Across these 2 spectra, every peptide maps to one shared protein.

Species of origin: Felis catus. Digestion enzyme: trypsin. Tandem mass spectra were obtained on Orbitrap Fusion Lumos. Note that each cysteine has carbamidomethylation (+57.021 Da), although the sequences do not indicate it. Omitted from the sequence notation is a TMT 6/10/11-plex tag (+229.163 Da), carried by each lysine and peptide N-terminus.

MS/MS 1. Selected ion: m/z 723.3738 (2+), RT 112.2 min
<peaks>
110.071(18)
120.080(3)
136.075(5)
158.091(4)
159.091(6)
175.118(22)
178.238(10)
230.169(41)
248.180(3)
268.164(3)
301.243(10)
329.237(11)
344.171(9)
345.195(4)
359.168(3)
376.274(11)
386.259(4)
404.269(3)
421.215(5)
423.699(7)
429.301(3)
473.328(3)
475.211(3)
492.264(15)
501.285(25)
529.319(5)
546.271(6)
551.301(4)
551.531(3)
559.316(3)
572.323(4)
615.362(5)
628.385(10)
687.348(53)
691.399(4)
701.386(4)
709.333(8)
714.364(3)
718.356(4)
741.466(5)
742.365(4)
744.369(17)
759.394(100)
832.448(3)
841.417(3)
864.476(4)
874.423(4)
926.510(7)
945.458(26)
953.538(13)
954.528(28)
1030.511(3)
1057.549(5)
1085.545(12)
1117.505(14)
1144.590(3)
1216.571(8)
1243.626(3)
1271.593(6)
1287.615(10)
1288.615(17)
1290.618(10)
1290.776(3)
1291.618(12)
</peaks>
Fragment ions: {"175.118": "y1 +R", "759.394": "y6", "874.423": "y7 +D", "945.458": "y8 +A", "1117.505": "y10 +GD", "329.237": "b1 +V", "386.259": "b2 +G", "501.285": "b3 +D", "572.323": "b4 +A", "687.348": "b5 +D", "744.369": "b6 +G", "841.417": "b7 +P", "1085.545": "b9 +LM", "158.091": "y1-NH3", "344.171": "y2-NH3", "475.211": "y3-NH3", "742.365": "y6-NH3", "301.243": "a1", "1057.549": "a9", "714.364": "precursor-H2O++", "268.164": "internal GPL", "159.091": "imm. W", "230.169": "intact tag"}
Interpretation: VGDADGPLMWR 99%

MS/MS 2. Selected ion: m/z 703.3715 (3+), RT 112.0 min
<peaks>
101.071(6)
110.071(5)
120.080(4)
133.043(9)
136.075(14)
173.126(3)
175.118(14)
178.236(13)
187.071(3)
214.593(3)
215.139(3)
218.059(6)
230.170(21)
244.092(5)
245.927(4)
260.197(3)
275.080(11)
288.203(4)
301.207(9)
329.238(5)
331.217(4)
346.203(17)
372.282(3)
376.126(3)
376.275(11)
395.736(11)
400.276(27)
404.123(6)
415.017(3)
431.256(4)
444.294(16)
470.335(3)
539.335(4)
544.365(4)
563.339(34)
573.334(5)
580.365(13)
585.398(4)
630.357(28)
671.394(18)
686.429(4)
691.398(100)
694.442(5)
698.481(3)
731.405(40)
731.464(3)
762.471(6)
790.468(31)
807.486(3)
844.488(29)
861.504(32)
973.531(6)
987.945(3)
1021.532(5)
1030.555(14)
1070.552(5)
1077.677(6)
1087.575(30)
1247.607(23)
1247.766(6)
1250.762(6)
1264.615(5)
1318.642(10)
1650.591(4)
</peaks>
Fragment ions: {"175.118": "y1 +R", "288.203": "y2 +I", "444.294": "y4 +GV", "573.334": "y5 +E", "630.357": "y6 +G", "731.405": "y7 +T", "844.488": "y8 +L", "973.531": "y9 +E", "1030.555": "y10 +G", "1087.575": "y11 +G", "1247.607": "y12 +C", "1318.642": "y13 +A", "301.207": "b1 +A", "400.276": "b2 +V", "563.339": "b3 +Y", "691.398": "b4 +Q", "790.468": "b5 +V", "861.504": "b6 +A", "1021.532": "b7 +C", "1264.615": "b10 +GGE", "1070.552": "y11-NH3", "372.282": "a2", "762.471": "a5", "187.071": "internal GE", "215.139": "internal LT", "218.059": "internal CG", "244.092": "internal GGE", "275.080": "internal CGG", "404.123": "internal CGGE", "101.071": "imm. Q", "133.043": "imm. C(cam)", "136.075": "imm. Y", "230.170": "intact tag"}
Interpretation: AVYQVACGGELTGEGVIR 99%

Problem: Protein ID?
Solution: Cubilin (CUBN, A0ABI7YTC7).